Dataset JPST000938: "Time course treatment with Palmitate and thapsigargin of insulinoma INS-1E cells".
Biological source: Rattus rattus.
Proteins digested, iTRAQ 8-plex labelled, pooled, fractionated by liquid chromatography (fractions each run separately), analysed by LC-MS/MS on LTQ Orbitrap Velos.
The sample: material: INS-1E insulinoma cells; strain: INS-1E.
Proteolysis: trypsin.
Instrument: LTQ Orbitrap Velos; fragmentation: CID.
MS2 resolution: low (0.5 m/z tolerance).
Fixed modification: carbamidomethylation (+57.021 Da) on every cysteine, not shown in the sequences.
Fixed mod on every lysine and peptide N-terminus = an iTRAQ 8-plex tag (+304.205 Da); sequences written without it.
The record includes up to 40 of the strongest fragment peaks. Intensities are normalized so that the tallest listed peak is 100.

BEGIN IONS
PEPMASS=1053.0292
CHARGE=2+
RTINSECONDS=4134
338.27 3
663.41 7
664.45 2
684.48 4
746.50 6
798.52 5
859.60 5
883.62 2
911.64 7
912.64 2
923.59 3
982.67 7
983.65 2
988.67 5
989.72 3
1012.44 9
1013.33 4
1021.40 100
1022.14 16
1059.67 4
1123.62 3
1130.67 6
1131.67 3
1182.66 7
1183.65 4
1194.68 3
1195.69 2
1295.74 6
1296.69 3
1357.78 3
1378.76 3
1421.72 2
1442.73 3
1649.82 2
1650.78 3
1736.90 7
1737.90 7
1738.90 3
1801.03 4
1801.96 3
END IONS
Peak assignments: 338.27 (y2+); 663.41 (y5+); 923.59 (y7+); 1123.62 (y9+); 1194.68 (y10+); 1421.72 (y12+); 684.48 (b3+); 798.52 (b4+); 911.64 (b5+); 982.67 (b6+); 1182.66 (b8+); 1295.74 (b9+); 1442.73 (b10+); 883.62 (a5+); 664.45 (y5+ iso1); 912.64 (b5+ iso1); 983.65 (b6+ iso1); 1183.65 (b8+ iso1); 1195.69 (y10+ iso1); 1296.69 (b9+ iso1)
Best hit: SYENLAAEIM[Oxidation]PVEYR
Estimated confidence: near certain, 99%
Mods: oxidation on M10
Molecular formula: C86[13C]7H145N22[15N]O30S
Theoretical neutral mass: 2104.0454 Da
Precursor mass error: -0.7 ppm
Bond coverage: 8 of 14
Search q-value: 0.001